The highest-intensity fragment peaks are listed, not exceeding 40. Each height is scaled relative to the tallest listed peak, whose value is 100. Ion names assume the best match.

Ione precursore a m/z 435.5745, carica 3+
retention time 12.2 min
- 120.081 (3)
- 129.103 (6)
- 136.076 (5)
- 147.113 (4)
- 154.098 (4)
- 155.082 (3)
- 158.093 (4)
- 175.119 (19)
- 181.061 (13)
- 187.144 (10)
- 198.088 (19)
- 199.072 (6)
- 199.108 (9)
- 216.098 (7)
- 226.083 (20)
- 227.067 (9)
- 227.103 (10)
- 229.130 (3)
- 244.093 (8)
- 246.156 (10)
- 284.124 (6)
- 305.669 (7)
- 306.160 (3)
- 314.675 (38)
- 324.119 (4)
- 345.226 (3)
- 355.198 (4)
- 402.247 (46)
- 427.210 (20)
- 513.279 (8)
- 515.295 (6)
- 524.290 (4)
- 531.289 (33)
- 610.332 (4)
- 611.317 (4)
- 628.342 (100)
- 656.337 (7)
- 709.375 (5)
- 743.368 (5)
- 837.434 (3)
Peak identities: {"y4": 515.30, "y1-H2O": 129.10, "y6": 709.38, "b4": 355.20, "y1": 147.11, "y9++": 524.29, "y7": 837.43}
Ranked matches:
- LGSPLQGHPDRK: high, 90%
Mods: none
Formula: C56H93N19O17
Theoretical neutral mass: 1303.6997 Da
Mass error: +1.5 ppm
Explained intensity: 7%
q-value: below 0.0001
Order not shown by the fragments: L1-S3, G7-H8, P9-R11
Probably mixed in: QDPEGVAR, charge 2, m/z 436.22; its peaks: y1 175.12, b2 244.09, y2 246.16, y3 345.23, y4 402.25, y5 531.29, y6 628.34, y7 743.37

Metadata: Sample: Moorella thermoacetica ATCC 39073. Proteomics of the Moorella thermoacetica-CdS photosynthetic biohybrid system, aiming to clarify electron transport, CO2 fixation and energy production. Sample details: strain: ATCC 39073. The proteins had been digested by trypsin. Precursors were fragmented using HCD; instrument: Orbitrap Fusion Lumos.